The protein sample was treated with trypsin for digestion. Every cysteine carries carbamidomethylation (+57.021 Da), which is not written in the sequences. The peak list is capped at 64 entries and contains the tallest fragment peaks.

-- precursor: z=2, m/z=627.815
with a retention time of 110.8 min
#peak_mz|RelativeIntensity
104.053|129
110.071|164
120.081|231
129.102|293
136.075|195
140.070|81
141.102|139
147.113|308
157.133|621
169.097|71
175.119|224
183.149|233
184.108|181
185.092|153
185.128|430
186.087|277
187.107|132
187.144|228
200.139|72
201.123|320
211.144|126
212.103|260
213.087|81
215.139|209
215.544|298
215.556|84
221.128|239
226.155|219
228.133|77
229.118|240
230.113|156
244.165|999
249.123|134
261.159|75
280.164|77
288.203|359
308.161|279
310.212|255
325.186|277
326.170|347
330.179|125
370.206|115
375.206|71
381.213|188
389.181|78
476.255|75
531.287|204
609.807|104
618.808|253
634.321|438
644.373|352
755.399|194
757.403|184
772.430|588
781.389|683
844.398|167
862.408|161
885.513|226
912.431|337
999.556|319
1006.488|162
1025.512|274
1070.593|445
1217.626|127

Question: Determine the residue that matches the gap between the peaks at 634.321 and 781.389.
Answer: The gap equals 147.068 and corresponds to phenylalanine (F), which has a residue mass of 147.068.

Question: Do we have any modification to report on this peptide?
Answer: Modifications to report: none.

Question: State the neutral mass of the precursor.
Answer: A neutral mass of 1253.615 Da follows from (m/z − 1.00728) × 2.

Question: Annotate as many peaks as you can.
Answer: 147.113 (y1 +K); 244.165 (y2 +P); 375.206 (y3 +M); 476.255 (y4 +T); 634.321 (y6 +SA); 781.389 (y7 +F); 912.431 (y8 +M); 1025.512 (y9 +L); 230.113 (b2 +QT); 129.102 (y1-H2O); 226.155 (y2-H2O); 212.103 (b2-H2O); 213.087 (b2-NH3); 325.186 (b3-H2O); 326.170 (b3-NH3); 862.408 (b8-H2O); 618.808 (prec-H2O²⁺); 104.053 (imm. M); 120.081 (imm. F)

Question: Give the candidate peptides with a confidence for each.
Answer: QTLMFSATMPK - secure

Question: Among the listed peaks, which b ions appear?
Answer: b2.